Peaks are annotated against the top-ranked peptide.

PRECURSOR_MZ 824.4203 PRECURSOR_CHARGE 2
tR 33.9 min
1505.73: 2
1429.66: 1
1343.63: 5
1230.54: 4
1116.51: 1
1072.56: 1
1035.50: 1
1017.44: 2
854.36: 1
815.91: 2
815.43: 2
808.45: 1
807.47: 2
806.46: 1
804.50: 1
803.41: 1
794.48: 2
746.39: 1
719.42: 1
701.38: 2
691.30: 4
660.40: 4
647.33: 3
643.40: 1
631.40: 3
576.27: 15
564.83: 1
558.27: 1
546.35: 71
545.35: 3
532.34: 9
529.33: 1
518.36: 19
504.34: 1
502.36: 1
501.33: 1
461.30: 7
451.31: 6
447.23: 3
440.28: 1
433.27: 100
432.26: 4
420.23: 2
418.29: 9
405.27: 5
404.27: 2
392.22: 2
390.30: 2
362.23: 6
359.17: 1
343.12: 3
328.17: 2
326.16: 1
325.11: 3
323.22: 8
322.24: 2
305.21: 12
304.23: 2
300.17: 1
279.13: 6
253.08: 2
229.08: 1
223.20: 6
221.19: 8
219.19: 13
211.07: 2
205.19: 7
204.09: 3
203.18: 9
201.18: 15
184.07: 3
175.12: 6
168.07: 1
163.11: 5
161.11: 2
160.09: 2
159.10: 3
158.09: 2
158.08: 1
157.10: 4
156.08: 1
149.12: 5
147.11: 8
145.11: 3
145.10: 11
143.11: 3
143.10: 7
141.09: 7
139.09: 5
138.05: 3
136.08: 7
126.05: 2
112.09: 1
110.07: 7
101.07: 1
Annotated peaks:
576.27: y6+
532.34: b2+
418.29: b1+
136.08: immonium Y
175.12: y1+
1230.54: y11+
691.30: y7+
447.23: y5+
631.40: b3+
815.43: p-H2O++
815.91: p-NH3++
390.30: a1+
1017.44: y9+
794.48: b4+
158.09: y1-NH3+
854.36: y8+
1072.56: b6+
558.27: y6-H2O+
112.09: immonium R-NH3
1116.51: y10+
359.17: y4-NH3+
504.34: a2+
Sequences that fit:
  (itraq8)-INVYYN(deam)EASGGR (confidence 90%)
Modifications: an iTRAQ 8-plex tag on the N-terminus and deamidation on N6 | Mass error: +3.2 ppm | Matched intensity: 15% | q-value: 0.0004 | Observed mass: 1646.826 Da | Order not shown by the fragments: A8-G11

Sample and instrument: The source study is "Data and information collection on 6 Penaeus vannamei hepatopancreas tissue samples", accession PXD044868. Organism of origin: Penaeus vannamei. The sample: material: hepatopancreas; treatment: white spot syndrome virus infection; time: 12 h post infection. Proteins were proteolysed with trypsin. MS instrument: Q Exactive HF.